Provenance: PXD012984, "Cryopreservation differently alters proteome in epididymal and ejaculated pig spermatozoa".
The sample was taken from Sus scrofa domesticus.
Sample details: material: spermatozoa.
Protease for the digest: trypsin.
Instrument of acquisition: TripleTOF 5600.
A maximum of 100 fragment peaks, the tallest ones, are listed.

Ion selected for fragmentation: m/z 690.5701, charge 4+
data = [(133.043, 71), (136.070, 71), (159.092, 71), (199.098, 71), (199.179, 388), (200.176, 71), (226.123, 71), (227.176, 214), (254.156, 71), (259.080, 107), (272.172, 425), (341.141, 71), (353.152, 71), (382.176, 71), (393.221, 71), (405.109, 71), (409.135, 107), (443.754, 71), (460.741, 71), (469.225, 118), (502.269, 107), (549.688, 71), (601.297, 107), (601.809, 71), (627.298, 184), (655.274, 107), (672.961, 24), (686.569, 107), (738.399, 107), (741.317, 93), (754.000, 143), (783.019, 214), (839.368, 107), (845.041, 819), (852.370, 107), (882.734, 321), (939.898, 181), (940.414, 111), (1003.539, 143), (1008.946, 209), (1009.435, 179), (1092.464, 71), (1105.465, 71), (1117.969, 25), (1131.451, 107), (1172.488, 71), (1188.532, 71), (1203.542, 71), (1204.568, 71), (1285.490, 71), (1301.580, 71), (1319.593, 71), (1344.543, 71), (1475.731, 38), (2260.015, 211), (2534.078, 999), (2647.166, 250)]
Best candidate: LLGESPFHC(cam)EDLC(cam)EGENKRSEPR
Confidence in the match: probable
Next best: none close
PTMs: carbamidomethylation on C9 and carbamidomethylation on C13
Molecular formula: C114H179N35O41S2
Monoisotopic mass: 2758.2439 Da
Error: +2.7 ppm
Intensity explained: 41%
Bonds covered: 8 of 22
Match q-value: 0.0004
Organism: Sus scrofa
Observed mass: 2758.251 Da
Stretches of unproven order: G3-E4, P6-H8, C9-C13, E14-E16, N17-E21, P22-R23
Peak identities: imm(C(cam)) at 133.043, a2 at 199.179, b2 at 227.176, y2 at 272.172, int(C(cam)ED) at 405.109, y7²⁺ at 443.754, int(SPFH) at 469.225, y10²⁺ at 601.297, y18³⁺ at 754.000, y19³⁺ at 783.019, y21³⁺ at 845.041, y22³⁺ at 882.734, y15²⁺ at 939.898, y18 at 2260.015